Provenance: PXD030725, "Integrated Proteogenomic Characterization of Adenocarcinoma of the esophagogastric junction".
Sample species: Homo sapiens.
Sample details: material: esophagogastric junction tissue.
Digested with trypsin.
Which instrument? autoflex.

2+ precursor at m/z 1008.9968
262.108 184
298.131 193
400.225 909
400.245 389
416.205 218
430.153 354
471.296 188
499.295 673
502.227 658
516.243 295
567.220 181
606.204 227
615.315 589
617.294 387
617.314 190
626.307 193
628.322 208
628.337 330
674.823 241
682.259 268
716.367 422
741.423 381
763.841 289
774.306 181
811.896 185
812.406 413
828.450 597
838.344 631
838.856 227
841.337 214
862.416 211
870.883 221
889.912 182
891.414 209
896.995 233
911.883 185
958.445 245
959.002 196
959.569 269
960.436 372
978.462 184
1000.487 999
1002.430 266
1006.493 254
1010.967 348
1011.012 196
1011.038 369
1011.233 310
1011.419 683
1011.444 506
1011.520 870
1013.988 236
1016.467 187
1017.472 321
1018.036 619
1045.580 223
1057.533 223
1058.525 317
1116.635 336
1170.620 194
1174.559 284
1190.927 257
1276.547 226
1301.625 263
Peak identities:
y4: 400.225
y5: 499.295
y6: 628.337
y7: 741.423
y8: 828.450
y10: 1000.487
y11: 1057.533
b4: 502.227
b5: 615.315
b6: 716.367
b8: 960.436
b9: 1017.472
b12: 1276.547
int. C[+57.0215]LEI: 516.243
Best match: VC[+57.0215]LEITEDGGDSIEVPGAR
Reliability: high
Modified residues: carbamidomethylation on C2
Theoretical neutral mass: 2015.9470 Da
Error: +15.9 ppm
Matched intensity: 33%
Bonds covered: 10 of 18
Organism: Homo sapiens